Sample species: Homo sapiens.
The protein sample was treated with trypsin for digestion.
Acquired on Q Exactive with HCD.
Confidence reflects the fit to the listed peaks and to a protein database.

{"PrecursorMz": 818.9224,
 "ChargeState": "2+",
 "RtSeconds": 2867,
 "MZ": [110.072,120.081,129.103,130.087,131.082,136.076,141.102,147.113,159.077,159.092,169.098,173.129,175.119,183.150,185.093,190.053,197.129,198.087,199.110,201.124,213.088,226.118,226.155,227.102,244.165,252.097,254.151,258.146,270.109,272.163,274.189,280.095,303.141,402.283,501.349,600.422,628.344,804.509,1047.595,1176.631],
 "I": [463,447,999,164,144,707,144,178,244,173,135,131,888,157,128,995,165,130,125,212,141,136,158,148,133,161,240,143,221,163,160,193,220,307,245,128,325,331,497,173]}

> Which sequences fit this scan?
(ac)-M(ox)LGTEGGEGFVVKVR (0.99)

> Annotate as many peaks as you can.
y1 175.119
y2 274.189
y3 402.283
y4 501.349
y5 600.422
y7 804.509
y10 1047.595
y11 1176.631
b1 190.053
b2 303.141
GT-CO internal 131.082
GT internal 159.077
LGT-H2O internal 254.151
LGT internal 272.163
Imm-F 120.081